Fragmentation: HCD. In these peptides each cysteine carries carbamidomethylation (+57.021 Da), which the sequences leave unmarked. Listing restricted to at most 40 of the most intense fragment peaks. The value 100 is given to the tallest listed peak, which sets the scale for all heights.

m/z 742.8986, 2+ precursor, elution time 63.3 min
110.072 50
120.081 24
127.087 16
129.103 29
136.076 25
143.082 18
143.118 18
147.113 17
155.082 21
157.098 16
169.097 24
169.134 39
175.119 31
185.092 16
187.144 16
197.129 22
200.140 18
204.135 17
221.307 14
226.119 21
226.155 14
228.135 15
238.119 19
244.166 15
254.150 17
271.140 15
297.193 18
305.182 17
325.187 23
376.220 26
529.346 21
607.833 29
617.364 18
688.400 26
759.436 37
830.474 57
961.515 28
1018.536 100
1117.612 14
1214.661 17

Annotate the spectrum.
y1+ (147.113), y2+ (204.135), y3+ (305.182), y4+ (376.220), y7+ (617.364), y8+ (688.400), y9+ (759.436), y10+ (830.474), y11+ (961.515), y12+ (1018.536), y13+ (1117.612), y14+ (1214.661), y14++ (607.833), b2+ (143.082), b4+ (271.140), y1-H2O+ (129.103), internal GP-CO (127.087), internal GP (155.082), internal VG (157.098), internal PV-CO (169.134), internal PV (197.129), internal AGP (226.119), internal GPV (254.150), internal AGPV (325.187)

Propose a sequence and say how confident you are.
AAAGPVGMAAAAAVATGK 99%

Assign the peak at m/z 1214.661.
Peak m/z 1214.661 -> y14+: the last 14 residues (PVGMAAAAAVATGK), charge 1+.

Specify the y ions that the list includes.
y1, y2, y3, y4, y7, y8, y9, y10, y11, y12, y13 and y14.